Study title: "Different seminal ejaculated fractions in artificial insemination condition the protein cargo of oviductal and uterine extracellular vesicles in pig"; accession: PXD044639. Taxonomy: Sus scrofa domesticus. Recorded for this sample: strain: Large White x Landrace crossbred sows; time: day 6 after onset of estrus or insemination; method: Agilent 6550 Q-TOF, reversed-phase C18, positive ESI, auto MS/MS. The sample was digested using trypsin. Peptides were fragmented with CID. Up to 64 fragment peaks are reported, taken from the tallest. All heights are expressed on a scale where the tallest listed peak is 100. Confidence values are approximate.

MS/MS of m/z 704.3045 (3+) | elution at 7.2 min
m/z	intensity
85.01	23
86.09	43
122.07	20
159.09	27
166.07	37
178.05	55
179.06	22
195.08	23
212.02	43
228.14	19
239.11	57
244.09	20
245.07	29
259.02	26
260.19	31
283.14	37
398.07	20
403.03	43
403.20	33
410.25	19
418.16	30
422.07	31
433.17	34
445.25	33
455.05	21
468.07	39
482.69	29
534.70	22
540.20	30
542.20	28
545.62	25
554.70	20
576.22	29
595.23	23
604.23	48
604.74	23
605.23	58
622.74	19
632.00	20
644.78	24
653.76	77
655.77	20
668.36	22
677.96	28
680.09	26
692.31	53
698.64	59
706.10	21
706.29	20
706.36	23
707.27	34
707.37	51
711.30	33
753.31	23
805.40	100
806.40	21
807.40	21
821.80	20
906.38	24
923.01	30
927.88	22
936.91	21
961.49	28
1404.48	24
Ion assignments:
mz,ion
86.09,immonium L/I
239.11,b_2
403.20,y_7 2+
418.16,b_7 2+
445.25,y_4
482.69,b_8 2+
540.20,b_9 2+
595.23,b_11-H2O 2+
604.23,b_11 2+
653.76,b_12 2+
692.31,y_6
698.64,parent-NH3 3+
707.27,b_6
805.40,y_7
927.88,y_17-H2O 2+
936.91,y_17 2+
961.49,y_9
Candidate: THNC[Carbamidomethyl]GHQEDAGVIC[Carbamidomethyl]SGAQR[Methyl] 85% or something else 15%
PTMs: carbamidomethylation on C4, carbamidomethylation on C14 and methylation on R19; Molecular formula: C82H131N31O31S2; Error: -7.2 ppm; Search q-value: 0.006